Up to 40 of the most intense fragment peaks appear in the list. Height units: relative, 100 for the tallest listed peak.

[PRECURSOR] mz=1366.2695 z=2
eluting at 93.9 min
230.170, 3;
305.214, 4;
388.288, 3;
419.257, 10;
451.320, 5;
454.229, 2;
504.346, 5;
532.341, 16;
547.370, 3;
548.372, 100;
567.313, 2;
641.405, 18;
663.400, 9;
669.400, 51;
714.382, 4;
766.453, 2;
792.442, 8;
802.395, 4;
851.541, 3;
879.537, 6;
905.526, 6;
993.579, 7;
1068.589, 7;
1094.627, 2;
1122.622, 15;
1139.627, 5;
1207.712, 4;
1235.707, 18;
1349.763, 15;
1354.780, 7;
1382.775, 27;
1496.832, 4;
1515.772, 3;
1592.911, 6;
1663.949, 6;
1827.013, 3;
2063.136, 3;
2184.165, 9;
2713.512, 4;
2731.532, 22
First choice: (+304.21)-NLHPLNELFPLAYIEDPK(+304.21) [99%]
Chemical formula: C116[13C]14H201N25[15N]4O34; Explained intensity: 95%; Bond coverage: 16 of 17; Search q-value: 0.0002
Fragment matches:
y2 548.37
b3 669.40
b9 1382.78
p 2731.53
a3 641.41
b8 1235.71
b2 532.34
y9 1349.76
b7 1122.62
b1 419.26
y3 663.40
b16 2184.17
y4 792.44
a9 1354.78
b6 993.58
y6 1068.59
b12 1663.95
b5 879.54
b11 1592.91
y5 905.53
y1 451.32
a2 504.35
y7 1139.63
a8 1207.71
y10 1496.83
int(PLNELF) 714.38
intact tag 305.21
y15 2063.14
a5 851.54
b13 1827.01
a7 1094.63
int(PLNE) 454.23
int(PLNEL) 567.31
b4 766.45

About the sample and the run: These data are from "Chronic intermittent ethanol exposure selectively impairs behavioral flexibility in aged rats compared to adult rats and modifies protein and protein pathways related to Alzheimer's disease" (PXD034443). Organism: Rattus norvegicus. Experimental condition: material: hippocampus; time: aged (70 weeks old at start); tmt mix: ethanol gavage and water gavage rats; fraction: 11. Enzymatic digestion was performed using trypsin. For these measurements the instrument was Q Exactive HF.